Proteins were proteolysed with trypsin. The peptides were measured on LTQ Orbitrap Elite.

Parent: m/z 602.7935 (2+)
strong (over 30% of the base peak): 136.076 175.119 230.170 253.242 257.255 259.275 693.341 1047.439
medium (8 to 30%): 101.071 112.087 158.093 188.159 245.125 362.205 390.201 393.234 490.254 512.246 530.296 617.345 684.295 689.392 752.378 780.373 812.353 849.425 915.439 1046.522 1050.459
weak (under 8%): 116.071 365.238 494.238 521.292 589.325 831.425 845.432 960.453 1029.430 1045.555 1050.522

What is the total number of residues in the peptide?
The peptide has 8 residues.

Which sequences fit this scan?
[TMT6plex]-YQGDSYSR
Posterior probability: 98%
Could also be: none

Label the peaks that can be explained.
101.07 [immonium Q]; 112.09 [immonium R-NH3]; 136.08 [immonium Y]; 158.09 [y1-NH3]; 175.12 [y1]; 230.17 [tag ion]; 245.13 [y2-NH3]; 365.24 [a1]; 393.23 [b1]; 494.24 [y4-H2O]; 512.25 [y4]; 521.29 [b2]; 684.30 [y6]; 693.34 [b4]; 752.38 [a5]; 780.37 [b5]; 812.35 [y7]

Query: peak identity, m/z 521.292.
m/z 521.292: b2, the first 2 residues (YQ), charge 1+.